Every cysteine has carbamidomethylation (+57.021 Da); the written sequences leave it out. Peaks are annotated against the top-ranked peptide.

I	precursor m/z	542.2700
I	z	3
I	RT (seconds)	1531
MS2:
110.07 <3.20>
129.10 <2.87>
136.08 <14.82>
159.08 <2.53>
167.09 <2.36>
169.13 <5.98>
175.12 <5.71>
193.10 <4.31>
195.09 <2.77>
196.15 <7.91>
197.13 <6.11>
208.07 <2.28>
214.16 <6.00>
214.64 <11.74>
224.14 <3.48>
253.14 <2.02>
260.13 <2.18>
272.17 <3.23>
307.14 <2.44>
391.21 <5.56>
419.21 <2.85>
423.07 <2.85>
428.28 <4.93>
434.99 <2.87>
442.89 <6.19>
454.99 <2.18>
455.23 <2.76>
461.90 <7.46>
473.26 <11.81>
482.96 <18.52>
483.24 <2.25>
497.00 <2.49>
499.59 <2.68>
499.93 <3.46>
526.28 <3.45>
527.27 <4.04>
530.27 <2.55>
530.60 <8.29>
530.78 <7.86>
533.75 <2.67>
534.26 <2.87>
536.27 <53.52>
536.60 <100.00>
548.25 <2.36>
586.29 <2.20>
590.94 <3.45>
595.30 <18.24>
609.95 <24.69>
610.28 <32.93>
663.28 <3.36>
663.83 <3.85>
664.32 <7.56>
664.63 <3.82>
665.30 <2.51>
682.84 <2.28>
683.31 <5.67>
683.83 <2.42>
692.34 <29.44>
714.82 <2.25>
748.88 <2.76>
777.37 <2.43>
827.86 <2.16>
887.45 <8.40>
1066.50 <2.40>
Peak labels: 175.12: y1; 272.17: y2; 428.28: y3; 214.64: y3^2; 473.26: y8^2; 530.78: y9^2; 595.30: y10^2; 663.83: y11^2; 442.89: y11^3; 692.34: y12^2; 461.90: y12^3; 748.88: y13^2; 499.59: y13^3; 526.28: y4-17; 586.29: y10-18^2; 683.83: y12-17^2; 224.14: b2-18; 419.21: b4-17; 548.25: b5-17; 663.28: b6-17; 214.16: a2; 536.27: precursor-18^3; 536.60: precursor-17^3; 167.09: internal GH-28; 195.09: internal GH; 110.07: imm H; 499.93: y13^3 M+1
Candidate sequences:
1. QLGHEDTTSLDRPR [0.90]
Calculated mass: 1623.7965 Da; Bonds covered: 9 of 13; Taxon: Homo sapiens; Measured neutral mass: 1623.788 Da; Order not shown by the fragments: T7-D11

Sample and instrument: Origin (species): Homo sapiens. The peptide ions were fragmented by HCD.